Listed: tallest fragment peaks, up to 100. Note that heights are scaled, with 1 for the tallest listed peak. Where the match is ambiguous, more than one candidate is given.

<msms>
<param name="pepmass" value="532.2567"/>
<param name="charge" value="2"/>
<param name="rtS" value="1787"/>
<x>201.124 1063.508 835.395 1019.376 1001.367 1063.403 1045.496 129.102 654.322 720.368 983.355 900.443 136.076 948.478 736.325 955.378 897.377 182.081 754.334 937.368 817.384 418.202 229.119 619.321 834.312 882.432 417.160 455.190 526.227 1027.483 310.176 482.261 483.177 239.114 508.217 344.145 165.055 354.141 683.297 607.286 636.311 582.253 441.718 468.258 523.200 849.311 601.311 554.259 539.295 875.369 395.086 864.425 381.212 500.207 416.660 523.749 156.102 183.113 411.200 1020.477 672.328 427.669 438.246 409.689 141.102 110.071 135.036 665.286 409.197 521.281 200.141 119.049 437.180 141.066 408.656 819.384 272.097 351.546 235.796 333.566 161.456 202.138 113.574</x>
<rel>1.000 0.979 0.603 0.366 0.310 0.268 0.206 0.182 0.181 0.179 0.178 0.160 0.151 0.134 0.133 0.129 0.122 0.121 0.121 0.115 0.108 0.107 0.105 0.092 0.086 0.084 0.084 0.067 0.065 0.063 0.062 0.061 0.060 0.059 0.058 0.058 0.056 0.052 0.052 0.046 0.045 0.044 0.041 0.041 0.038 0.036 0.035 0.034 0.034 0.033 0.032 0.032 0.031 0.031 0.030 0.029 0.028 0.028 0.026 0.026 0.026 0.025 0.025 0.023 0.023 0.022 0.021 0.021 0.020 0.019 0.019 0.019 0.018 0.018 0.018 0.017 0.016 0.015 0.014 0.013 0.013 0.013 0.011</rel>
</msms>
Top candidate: DIDTHTAKY - almost certain, 99%
Molecular formula: C46H70N12O17; Error: +0.6 ppm; Share of listed intensity explained: 58%; Bond coverage: 8 of 8; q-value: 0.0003; Source protein: Carbonic anhydrase 2 (CA2, P00918); Location: 32-40; Taxon: Homo sapiens; Measured neutral mass: 1062.499 Da; Order not fixed by the main ion series: none
Peak identities: 182.081: y1, 310.176: y2, 381.212: y3, 482.261: y4, 619.321: y5, 720.368: y6, 835.395: y7, 418.202: y7++, 948.478: y8, 229.119: b2, 344.145: b3, 582.253: b5, 683.297: b6, 754.334: b7, 882.432: b8, 441.718: b8++, 601.311: y5-H2O, 817.384: y7-H2O, 409.197: y7-H2O++, 409.689: y7-NH3++, 665.286: b6-H2O, 736.325: b7-H2O, 864.425: b8-H2O, 201.124: a2, 554.259: a5, 523.749: prec-NH3++, 1063.508: prec, 200.141: int. AK, 239.114: int. TH, 354.141: int. DTH, 411.200: int. THTA, 438.246: int. HTAK, 455.190: int. DTHT, 110.071: immonium H, 136.076: immonium Y

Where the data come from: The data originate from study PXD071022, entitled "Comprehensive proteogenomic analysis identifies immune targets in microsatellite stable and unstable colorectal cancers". Source organism: Homo sapiens. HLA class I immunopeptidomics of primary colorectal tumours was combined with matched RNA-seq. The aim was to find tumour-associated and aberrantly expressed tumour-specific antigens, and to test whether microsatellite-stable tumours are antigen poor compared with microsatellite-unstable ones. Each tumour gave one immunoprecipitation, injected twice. Conditions of this sample: material: primary tumor tissue (colon); clinical group: colorectal adenocarcinoma; extract: HLA class I peptides (W6/32 immunoprecipitation). Sample preparation did not include digestion with a protease. Tandem mass spectra were obtained on Orbitrap Ascend.